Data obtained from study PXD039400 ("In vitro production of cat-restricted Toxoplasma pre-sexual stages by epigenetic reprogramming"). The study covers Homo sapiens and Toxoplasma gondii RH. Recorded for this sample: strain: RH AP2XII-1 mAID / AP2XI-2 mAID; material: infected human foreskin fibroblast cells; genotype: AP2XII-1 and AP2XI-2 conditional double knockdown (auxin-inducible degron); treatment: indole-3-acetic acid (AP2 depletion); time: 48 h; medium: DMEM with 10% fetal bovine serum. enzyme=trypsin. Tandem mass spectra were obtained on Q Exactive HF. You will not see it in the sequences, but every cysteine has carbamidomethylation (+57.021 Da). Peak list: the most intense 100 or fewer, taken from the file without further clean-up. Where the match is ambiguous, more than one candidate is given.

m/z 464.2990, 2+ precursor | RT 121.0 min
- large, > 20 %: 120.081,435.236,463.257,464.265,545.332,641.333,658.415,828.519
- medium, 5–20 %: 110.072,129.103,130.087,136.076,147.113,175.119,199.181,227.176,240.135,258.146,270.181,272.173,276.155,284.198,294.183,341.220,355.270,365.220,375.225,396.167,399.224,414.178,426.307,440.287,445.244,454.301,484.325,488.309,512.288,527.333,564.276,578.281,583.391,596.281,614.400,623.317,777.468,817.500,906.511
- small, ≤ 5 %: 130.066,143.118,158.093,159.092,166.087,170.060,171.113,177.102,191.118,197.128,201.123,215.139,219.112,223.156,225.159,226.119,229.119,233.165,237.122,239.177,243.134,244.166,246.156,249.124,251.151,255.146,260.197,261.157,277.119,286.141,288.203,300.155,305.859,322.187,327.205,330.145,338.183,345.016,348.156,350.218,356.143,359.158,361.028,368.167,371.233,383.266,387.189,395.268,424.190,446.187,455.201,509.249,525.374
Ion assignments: 147.113 y1 +K; 276.155 y2 +E; 375.225 y3 +V; 488.309 y4 +L; 545.332 y5 +G; 658.415 y6 +I; 828.519 y8 +GI; 270.181 b3 +VGI; 383.266 b4 +I; 440.287 b5 +G; 130.087 y1-NH3; 258.146 y2-H2O; 129.103 a2; 355.270 a4; 143.118 int. GI-CO; 171.113 int. GI; 199.181 int. II-CO; 201.123 int. VE-CO; 227.176 int. II; 229.119 int. VE; 284.198 int. GII; 341.220 int. GIIG; 399.224 int. GLVE
Top candidate: VGIIGLVEK
Certainty: high
PTMs: none
Molecular formula: C43H78N10O12
Monoisotopic mass: 926.5801 Da
Precursor mass error: +3.6 ppm
Matched intensity: 47%
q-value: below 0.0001
Residues the ladder does not order: G2-I3